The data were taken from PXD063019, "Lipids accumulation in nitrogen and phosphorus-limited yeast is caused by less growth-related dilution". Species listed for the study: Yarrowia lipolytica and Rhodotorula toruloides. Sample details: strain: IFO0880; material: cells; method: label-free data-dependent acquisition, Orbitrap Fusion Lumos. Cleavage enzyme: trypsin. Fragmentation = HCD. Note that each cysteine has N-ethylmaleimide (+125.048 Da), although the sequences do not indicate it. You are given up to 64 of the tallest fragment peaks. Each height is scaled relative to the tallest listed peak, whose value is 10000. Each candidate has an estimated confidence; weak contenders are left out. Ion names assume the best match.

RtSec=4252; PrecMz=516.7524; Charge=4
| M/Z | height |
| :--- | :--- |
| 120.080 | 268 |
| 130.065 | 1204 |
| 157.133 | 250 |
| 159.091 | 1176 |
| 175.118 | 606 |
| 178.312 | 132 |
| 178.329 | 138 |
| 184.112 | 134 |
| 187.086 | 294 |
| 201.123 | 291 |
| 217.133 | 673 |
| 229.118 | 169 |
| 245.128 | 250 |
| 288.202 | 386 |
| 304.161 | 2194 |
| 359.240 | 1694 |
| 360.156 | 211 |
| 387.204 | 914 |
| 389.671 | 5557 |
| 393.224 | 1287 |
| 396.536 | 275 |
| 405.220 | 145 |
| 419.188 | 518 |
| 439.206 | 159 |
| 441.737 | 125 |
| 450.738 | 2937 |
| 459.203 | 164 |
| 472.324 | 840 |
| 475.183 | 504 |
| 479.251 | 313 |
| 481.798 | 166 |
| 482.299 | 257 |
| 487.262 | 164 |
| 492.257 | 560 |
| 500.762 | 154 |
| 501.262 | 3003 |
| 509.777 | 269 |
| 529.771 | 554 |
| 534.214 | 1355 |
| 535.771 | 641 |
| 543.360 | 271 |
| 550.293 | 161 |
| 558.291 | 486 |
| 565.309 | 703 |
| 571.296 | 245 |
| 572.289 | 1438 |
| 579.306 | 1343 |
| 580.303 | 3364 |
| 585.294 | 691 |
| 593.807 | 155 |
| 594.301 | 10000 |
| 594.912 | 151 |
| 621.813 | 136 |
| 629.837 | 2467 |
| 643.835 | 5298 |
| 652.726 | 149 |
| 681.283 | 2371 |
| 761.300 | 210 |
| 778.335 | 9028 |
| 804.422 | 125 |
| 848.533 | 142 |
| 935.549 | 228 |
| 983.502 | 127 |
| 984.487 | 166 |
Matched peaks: 175.12 [y1 +R], 304.16 [y2 +E], 419.19 [y3 +D], 534.21 [y4 +D], 681.28 [y5 +F], 778.34 [y6 +P], 389.67 [y6^2], 439.21 [y7^2 +V], 393.22 [b6^2], 450.74 [b7^2 +D], 501.26 [b8^2 +T], 594.30 [b9^2 +W], 396.54 [b9^3], 643.84 [b10^2 +V], 441.74 [b7-18^2], 983.50 [b8-18], 984.49 [b8-17], 492.26 [b8-18^2], 585.29 [b9-18^2], 201.12 [int. LD-28], 217.13 [int. FP-28], 229.12 [int. LD], 245.13 [int. FP], 360.16 [int. PFD], 387.20 [int. TWV], 475.18 [int. PFDD], 120.08 [immonium F], 159.09 [immonium W]
Top hit: RRFPLDDTWVPFDDER, probability 99%
Elemental formula: C93H134N26O28
Mass error: -2.7 ppm
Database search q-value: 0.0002
Neutral mass: 2062.980 Da
Order not shown by the fragments: R1-D6